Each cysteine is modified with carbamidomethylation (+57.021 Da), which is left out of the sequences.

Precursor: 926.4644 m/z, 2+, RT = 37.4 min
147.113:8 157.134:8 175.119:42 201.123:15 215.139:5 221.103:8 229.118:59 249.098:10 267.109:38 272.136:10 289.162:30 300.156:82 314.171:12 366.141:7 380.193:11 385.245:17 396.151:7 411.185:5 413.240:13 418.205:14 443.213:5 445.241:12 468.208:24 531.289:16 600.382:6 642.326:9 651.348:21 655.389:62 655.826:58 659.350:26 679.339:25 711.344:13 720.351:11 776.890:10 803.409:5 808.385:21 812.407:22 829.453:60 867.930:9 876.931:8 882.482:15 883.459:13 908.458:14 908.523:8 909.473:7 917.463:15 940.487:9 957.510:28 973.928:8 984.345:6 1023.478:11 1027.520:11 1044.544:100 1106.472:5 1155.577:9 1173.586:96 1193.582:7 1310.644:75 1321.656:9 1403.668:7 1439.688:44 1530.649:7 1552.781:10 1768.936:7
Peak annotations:
- y9, 1044.544
- y10, 1173.586
- b3, 300.156
- y11, 1310.644
- y7, 829.453
- b2, 229.118
- y11++, 655.826
- y12, 1439.688
- y1, 175.119
- int(EH), 267.109
- y2, 289.162
- y8, 957.510
- y5, 659.350
- b6, 679.339
- y14++, 812.407
- b7, 808.385
- a6, 651.348
- a4, 385.245
- y4, 531.289
- a2, 201.123
- prec-H2O++, 917.463
- y3, 418.205
- y12-H2O++, 711.344
- b4, 413.240
- int(EAL), 314.171
- b9, 1023.478
- int(LEH), 380.193
- y9-NH3, 1027.520
- y12++, 720.351
- y13++, 776.890
- y13, 1552.781
- int(EH-H2O), 249.098
- y2-NH3, 272.136
- y10-H2O, 1155.577
- y15-H2O++, 867.930
- y5-NH3, 642.326
- y8-NH3, 940.487
- y15++, 876.931
- int(EHE), 396.151
- b11, 1193.582
- int(EALE), 443.213
- y14-H2O++, 803.409
Suggested sequence: VEALEHESQGLQLENR
Confidence: 99%
Molecular formula: C77H126N24O29
Calculated monoisotopic mass: 1850.9123 Da
Precursor error: +1.1 ppm
Bond coverage: 14 of 15
Protein: Protein Daple (CCDC88C, Q9P219)
Species: Homo sapiens
Precursor neutral mass: 1850.914 Da
Order not fixed by the main ion series: G10-L11

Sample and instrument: The origin of the sample is Homo sapiens. Conditions of this sample: clinical group: histologically normal; time: adult; material: CD4+ T cells; extract: basic reversed-phase peptide fractionation; method: basic reversed-phase fractionation, LTQ Orbitrap Elite; fraction: 21. enzyme=trypsin. The fragments were produced by HCD.